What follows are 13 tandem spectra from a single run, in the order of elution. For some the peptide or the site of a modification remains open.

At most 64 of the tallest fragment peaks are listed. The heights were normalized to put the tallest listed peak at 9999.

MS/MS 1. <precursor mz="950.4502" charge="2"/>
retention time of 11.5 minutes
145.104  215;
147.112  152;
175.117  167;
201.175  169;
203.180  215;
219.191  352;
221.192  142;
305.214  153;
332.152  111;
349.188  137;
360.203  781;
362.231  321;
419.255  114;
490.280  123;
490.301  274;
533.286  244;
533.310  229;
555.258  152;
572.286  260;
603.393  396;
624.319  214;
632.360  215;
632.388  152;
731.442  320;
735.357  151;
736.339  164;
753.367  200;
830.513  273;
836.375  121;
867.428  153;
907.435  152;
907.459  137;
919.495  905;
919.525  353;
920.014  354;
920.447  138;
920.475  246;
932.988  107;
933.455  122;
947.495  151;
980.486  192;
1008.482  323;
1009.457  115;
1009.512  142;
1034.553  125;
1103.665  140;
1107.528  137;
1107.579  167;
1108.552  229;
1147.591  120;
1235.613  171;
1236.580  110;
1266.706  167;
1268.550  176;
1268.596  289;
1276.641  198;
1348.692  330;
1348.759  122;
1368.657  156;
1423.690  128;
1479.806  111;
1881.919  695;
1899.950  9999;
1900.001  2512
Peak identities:
175.117: y1 +R
349.188: y3 +SS
624.319: y5 +FQ
753.367: y6 +E
980.486: y8 +IN
1108.552: y9 +Q
1268.550: y10 +C[Carbamidomethyl]
362.231: b1 +[iTRAQ8plex]-G
419.255: b2 +G
632.360: b4 +NV
920.447: b6 +C[Carbamidomethyl]Q
1147.591: b8 +IN
1276.641: b9 +E
1423.690: b10 +F
332.152: y3-NH3
736.339: y6-NH3
305.214: tag ion
Proposed peptide: [iTRAQ8plex]-GGNVC[Carbamidomethyl]QINEFQSSR (prob. 90%)

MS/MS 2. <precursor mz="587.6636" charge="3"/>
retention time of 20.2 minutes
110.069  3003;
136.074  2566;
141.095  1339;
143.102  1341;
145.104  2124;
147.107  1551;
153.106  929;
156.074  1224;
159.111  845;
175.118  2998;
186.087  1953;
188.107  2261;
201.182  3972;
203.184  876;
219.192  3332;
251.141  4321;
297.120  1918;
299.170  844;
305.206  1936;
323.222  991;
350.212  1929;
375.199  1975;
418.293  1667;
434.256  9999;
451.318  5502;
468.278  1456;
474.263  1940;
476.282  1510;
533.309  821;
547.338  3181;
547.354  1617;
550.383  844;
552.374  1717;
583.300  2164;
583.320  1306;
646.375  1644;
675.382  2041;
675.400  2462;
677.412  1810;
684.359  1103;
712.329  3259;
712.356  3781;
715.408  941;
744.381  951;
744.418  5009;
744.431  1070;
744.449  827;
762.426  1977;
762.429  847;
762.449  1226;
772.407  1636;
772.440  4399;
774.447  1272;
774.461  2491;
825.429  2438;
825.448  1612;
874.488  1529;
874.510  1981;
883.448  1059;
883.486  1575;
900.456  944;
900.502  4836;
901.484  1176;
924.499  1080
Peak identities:
175.118: y1 +R
375.199: y3 +AE
474.263: y4 +V
715.408: y6 +QL
772.440: y7 +G
900.502: y8 +Q
434.256: b1 +[iTRAQ8plex]-E
547.338: b2 +L
675.400: b3 +Q
762.429: b4 +S
883.448: y8-NH3
744.418: b4-H2O
299.170: internal GQL
Proposed peptide: [iTRAQ8plex]-ELQSVQGQLVAER (prob. 99%)

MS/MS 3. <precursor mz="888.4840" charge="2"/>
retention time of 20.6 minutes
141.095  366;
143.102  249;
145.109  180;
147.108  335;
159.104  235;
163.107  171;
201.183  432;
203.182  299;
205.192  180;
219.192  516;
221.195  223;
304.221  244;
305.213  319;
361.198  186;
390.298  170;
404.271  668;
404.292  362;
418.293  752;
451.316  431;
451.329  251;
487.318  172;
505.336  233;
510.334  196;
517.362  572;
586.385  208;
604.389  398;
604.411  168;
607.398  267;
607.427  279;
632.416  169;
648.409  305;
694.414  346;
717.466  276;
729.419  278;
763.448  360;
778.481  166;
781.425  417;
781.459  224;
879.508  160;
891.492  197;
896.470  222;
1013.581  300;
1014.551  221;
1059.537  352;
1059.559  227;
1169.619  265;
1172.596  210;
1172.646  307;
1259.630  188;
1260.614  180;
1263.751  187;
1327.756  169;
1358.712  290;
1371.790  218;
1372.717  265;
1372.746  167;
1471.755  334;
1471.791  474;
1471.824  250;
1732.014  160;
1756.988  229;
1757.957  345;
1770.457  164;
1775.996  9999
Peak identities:
451.316: y1 +K[iTRAQ8plex]
607.398: y3 +GV
1259.630: y9
1358.712: y10 +V
418.293: b1 +[iTRAQ8plex]-L
517.362: b2 +V
648.409: b3 +M
891.492: b6 +DGA
390.298: a1
305.213: tag ion
Proposed peptide: [iTRAQ8plex]-LVMDGAYDGVK[iTRAQ8plex] (prob. 90%)

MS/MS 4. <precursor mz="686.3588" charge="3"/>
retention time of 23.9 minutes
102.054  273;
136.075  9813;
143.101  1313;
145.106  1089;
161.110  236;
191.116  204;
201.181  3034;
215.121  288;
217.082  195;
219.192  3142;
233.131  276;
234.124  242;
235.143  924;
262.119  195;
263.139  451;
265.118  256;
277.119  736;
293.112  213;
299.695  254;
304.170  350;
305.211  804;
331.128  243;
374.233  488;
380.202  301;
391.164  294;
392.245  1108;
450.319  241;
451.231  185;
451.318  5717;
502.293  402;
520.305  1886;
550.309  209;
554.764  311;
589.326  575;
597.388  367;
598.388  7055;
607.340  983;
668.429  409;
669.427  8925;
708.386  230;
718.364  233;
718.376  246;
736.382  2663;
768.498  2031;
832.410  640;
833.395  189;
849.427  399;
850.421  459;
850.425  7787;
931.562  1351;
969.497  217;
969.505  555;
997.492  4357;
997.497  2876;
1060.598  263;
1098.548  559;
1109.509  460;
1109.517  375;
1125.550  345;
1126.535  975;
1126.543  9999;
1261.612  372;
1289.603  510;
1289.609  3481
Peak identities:
451.318: y1 +K[iTRAQ8plex]
598.388: y2 +F
299.695: y2²⁺
669.427: y3 +A
768.498: y4 +V
931.562: y5 +Y
1060.598: y6 +E
392.245: b1 +[iTRAQ8plex]-S
520.305: b2 +Q
607.340: b3 +S
736.382: b4 +E
850.421: b5 +N
997.492: b6 +F
1126.535: b7 +E
1289.603: b8 +Y
502.293: b2-H2O
589.326: b3-H2O
718.364: b4-H2O
832.410: b5-H2O
833.395: b5-NH3
1109.509: b7-NH3
708.386: a4
969.497: a6
217.082: internal SE
234.124: internal NF-CO
235.143: internal YV-CO
262.119: internal NF
263.139: internal YV
265.118: internal EY-CO
277.119: internal FE
293.112: internal EY
331.128: internal SEN
391.164: internal ENF
102.054: E immonium
136.075: Y immonium
305.211: tag ion
Proposed peptide: [iTRAQ8plex]-SQSENFEYVAFK[iTRAQ8plex] (prob. 99%)

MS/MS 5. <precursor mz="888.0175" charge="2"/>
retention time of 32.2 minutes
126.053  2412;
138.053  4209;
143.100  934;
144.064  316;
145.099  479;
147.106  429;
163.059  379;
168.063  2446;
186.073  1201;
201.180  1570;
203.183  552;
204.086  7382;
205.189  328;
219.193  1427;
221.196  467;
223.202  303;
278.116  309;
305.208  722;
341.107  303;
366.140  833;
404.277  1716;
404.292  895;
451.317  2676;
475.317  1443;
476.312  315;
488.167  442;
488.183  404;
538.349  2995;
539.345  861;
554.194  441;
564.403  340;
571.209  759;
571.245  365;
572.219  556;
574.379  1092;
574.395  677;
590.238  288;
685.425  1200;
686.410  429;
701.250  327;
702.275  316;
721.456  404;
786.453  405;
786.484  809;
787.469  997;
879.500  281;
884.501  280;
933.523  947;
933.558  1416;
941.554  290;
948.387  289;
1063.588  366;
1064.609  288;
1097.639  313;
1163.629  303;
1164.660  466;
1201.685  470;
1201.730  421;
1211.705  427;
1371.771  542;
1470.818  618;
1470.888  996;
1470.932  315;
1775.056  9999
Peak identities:
451.317: y1 +K[iTRAQ8plex]
564.403: y2 +I
1201.685: y8
1371.771: y10 +AV
686.410: y10²⁺
404.277: b1 +[iTRAQ8plex]-V
475.317: b2 +A
574.379: b3 +V
721.456: b4 +F
884.501: b5 +Y
941.554: b6 +G
1097.639: b8 +GV
1775.056: precursor
Proposed peptide: [iTRAQ8plex]-VAVFYGGVNIK[iTRAQ8plex] (prob. 90%)

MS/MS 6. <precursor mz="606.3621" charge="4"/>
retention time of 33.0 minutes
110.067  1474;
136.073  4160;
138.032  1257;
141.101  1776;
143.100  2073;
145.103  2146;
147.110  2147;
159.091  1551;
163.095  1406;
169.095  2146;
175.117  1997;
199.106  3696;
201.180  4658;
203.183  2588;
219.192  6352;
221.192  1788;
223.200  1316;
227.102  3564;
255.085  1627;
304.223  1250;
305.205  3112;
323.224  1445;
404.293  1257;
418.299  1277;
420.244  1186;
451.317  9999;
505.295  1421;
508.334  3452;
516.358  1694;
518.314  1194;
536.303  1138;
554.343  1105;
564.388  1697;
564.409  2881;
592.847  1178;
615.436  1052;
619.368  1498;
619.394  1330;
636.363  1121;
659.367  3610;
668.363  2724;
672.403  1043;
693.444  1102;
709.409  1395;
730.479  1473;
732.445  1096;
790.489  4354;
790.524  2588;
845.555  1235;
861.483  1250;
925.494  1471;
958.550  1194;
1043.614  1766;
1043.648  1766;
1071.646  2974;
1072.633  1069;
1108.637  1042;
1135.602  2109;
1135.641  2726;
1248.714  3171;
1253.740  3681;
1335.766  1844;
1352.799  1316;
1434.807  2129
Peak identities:
451.317: y1 +K[iTRAQ8plex]
564.409: y2 +I
693.444: y3 +E
790.489: y4 +P
925.494: b5
1135.641: b7 +PI
1248.714: b8 +L
668.363: b9²⁺ +S
1434.807: b10 +V
861.483: b5-CH4SO
659.367: b9-H2O²⁺
136.073: Y immonium
Proposed peptide: [iTRAQ8plex]-YRPGM[Oxidation]PILSVVVPEIK[iTRAQ8plex] (prob. 95%)

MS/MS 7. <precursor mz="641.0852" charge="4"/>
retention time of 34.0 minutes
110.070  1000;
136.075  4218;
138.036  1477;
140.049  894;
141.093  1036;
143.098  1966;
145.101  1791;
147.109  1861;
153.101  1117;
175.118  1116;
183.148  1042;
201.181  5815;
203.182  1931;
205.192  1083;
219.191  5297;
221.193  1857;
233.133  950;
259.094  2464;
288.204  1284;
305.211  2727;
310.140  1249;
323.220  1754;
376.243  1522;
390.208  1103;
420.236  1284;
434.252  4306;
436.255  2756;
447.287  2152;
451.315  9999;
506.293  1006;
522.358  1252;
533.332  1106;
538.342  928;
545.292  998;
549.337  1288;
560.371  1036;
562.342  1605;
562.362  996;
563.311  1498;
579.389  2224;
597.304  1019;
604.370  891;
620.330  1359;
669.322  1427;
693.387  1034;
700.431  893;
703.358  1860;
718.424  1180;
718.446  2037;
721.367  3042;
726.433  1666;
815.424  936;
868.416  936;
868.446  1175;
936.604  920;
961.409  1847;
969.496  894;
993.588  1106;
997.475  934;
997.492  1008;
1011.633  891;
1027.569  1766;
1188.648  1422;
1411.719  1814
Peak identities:
451.315: y1 +K[iTRAQ8plex]
726.433: y3 +FQ
993.588: y6 +GPL
718.424: y10²⁺
434.252: b1 +[iTRAQ8plex]-E
620.330: b3 +EG
721.367: b4 +T
868.446: b5 +F
997.475: b6 +E
562.342: y2-NH3
545.292: b2-H2O
703.358: b4-H2O
305.211: tag ion
Proposed peptide: [iTRAQ8plex]-EEGTFEELSNQGPLFQK[iTRAQ8plex] (prob. 99%)

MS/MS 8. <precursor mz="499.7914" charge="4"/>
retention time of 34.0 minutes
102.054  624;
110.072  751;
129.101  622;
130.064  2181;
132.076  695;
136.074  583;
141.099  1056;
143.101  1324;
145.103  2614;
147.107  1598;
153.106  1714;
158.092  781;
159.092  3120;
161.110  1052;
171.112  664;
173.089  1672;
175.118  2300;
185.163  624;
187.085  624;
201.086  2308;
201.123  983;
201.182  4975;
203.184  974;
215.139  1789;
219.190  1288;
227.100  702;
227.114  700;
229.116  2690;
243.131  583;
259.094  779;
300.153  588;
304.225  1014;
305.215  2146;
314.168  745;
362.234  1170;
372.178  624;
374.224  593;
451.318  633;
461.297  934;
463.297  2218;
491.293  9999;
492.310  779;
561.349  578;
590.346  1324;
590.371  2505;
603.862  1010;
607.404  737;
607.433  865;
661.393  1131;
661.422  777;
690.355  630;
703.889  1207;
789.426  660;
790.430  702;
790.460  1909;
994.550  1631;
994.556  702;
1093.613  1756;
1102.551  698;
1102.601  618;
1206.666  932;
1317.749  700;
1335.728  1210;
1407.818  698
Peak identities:
175.118: y1 +R
994.550: y5
1093.613: y6 +V
603.862: y7²⁺ +I
1335.728: y8 +E
703.889: y9²⁺ +A
491.293: b1 +[iTRAQ8plex]-W
590.371: b2 +V
661.393: b3 +A
790.430: b4 +E
158.092: y1-NH3
1317.749: y8-H2O
463.297: a1
300.153: internal VAE
314.168: internal AEI
102.054: E immonium
159.092: W immonium
Proposed peptide: [iTRAQ8plex]-WVAEIVEEEK[iTRAQ8plex]R (prob. 99%)

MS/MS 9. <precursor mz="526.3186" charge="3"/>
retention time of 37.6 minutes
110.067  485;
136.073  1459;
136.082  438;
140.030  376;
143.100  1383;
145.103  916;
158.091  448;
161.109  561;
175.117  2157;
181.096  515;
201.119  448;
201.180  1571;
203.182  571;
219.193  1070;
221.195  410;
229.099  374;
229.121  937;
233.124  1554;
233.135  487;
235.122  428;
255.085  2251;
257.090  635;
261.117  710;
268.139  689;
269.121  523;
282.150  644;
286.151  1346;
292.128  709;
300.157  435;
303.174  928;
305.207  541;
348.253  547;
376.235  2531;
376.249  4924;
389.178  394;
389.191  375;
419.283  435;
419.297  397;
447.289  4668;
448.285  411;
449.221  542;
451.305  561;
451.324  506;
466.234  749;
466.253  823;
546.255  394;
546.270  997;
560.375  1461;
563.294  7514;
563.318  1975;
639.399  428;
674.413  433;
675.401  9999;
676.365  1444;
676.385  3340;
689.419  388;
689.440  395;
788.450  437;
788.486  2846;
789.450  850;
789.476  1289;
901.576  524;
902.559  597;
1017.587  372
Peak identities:
175.117: y1 +R
303.174: y2 +Q
466.234: y3 +Y
563.294: y4 +P
282.150: y4²⁺
676.385: y5 +L
789.450: y6 +L
902.559: y7 +L
1017.587: y8 +D
376.249: b1 +[iTRAQ8plex]-A
447.289: b2 +A
560.375: b3 +I
675.401: b4 +D
788.486: b5 +L
901.576: b6 +L
158.091: y1-NH3
286.151: y2-NH3
449.221: y3-NH3
546.270: y4-NH3
348.253: a1
419.297: a2
229.121: internal ID
292.128: internal YQ
300.157: internal AID
136.073: Y immonium
Proposed peptide: [iTRAQ8plex]-AAIDLLLPYQR (prob. 95%)

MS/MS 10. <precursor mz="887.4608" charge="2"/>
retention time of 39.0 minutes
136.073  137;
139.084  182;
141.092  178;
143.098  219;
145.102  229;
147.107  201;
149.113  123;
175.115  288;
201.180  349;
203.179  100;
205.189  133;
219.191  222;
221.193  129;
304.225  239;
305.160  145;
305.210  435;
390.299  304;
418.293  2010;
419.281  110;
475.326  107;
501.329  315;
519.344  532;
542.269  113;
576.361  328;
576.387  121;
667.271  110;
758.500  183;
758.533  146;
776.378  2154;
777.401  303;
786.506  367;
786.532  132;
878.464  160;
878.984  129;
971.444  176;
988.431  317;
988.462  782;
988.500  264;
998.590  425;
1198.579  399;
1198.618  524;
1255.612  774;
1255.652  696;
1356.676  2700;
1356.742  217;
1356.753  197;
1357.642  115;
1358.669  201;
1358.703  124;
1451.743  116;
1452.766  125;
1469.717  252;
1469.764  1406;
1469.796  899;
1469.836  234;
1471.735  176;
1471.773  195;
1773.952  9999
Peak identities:
175.115: y1 +R
542.269: y4 +GYF
776.378: y6 +SF
988.462: y8 +PD
1198.579: y10 +PI
1255.612: y11 +G
1356.676: y12 +T
418.293: b1 +[iTRAQ8plex]-L
519.344: b2 +T
576.361: b3 +G
786.506: b5 +PI
998.590: b7 +PD
1452.766: b11
305.160: y2-NH3
971.444: y8-NH3
501.329: b2-H2O
390.299: a1
878.464: precursor-H2O²⁺
1773.952: precursor
667.271: internal PDSFGY
136.073: Y immonium
305.210: tag ion
Proposed peptide: [iTRAQ8plex]-LTGPIPDSFGYFR (prob. 99%)

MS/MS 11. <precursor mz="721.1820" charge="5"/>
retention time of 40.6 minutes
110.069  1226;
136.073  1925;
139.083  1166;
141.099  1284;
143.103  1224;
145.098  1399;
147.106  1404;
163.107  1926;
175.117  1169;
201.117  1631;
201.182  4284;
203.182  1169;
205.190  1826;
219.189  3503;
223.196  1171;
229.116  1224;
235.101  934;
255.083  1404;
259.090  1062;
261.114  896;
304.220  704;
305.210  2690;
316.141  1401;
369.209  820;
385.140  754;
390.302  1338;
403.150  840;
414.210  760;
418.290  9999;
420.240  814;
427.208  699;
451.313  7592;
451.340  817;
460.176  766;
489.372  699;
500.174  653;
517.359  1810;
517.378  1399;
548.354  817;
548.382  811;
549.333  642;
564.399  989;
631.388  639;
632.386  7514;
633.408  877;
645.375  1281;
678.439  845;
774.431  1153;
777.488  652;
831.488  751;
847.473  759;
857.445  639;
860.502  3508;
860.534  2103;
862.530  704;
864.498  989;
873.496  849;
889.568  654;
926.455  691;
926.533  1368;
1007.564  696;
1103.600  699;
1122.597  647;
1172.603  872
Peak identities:
451.313: y1 +K[iTRAQ8plex]
564.399: y2 +L
678.439: y3 +N
864.498: y5 +DA
926.533: y11²⁺
418.290: b1 +[iTRAQ8plex]-L
517.359: b2 +V
632.386: b3 +D
860.502: b5 +LD
1007.564: b6 +F
847.473: y5-NH3
1103.600: b7-H2O
390.302: a1
489.372: a2
305.210: tag ion
Proposed peptide: [iTRAQ8plex]-LVDLDFNGTEDNLPDK[iTRAQ8plex]ETIDANLK[iTRAQ8plex] (prob. 90%)

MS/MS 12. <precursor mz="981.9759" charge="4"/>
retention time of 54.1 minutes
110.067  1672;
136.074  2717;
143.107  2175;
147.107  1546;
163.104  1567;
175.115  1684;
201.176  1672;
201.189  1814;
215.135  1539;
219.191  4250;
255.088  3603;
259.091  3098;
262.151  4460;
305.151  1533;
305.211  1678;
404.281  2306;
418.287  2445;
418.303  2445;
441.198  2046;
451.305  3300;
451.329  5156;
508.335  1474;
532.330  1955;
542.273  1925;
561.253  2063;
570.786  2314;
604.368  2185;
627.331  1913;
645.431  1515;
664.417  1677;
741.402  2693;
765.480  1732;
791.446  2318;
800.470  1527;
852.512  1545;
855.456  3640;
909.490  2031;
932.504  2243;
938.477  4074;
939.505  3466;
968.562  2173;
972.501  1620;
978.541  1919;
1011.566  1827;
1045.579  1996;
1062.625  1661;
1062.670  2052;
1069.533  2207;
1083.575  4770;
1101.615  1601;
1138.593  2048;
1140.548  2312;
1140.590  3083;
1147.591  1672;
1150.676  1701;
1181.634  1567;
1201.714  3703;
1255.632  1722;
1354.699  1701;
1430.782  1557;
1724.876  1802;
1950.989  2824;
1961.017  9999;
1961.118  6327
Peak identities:
664.417: y3 +NVK[iTRAQ8plex]
1140.590: y19²⁺
404.281: b1 +[iTRAQ8plex]-V
938.477: b6
1069.533: b7 +M
1140.548: b8 +A
1354.699: b10 +LT
1950.989: y16-H2O
305.211: tag ion
Proposed peptide: [iTRAQ8plex]-VSGENFMALTGSM[Oxidation]PDVESWSASVSSPLSSNVK[iTRAQ8plex] (prob. 60%)

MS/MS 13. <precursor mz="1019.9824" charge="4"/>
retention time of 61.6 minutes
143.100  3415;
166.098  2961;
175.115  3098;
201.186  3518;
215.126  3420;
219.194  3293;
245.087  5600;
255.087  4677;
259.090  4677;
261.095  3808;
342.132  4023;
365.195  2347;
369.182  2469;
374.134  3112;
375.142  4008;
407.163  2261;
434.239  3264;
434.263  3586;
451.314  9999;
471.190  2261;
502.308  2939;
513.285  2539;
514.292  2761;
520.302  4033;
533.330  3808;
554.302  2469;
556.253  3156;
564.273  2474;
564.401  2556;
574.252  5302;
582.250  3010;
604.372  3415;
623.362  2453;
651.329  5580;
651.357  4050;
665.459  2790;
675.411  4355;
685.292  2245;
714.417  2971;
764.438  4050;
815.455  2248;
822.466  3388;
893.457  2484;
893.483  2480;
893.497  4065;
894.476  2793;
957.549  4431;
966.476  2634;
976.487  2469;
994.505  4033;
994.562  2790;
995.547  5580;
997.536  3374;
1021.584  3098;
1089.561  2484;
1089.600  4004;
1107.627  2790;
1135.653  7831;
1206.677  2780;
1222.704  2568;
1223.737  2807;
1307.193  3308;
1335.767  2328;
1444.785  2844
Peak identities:
451.314: y1 +K[iTRAQ8plex]
564.401: y2 +I
665.459: y3 +T
520.302: b2 +[iTRAQ8plex]-SQ
764.438: b4 +MI
893.483: b5 +E
994.505: b6 +T
1206.677: b8 +IV
1089.600: b7-H2O
Proposed peptide: [iTRAQ8plex]-SQMIETIVELDDQAMENYLEGVEPDEETIK[iTRAQ8plex] (prob. 90%)

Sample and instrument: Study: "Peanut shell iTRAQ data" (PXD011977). The sample was sourced from Arachis hypogaea. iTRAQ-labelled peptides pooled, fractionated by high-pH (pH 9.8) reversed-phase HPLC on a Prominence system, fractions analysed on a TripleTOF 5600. Sample conditions: run type: fraction series; material: shell; extract: high-pH reversed-phase peptide fraction; itraq channels: mixed treatment conditions. Digestion protease: trypsin. The mass spectrometer was TripleTOF 5600.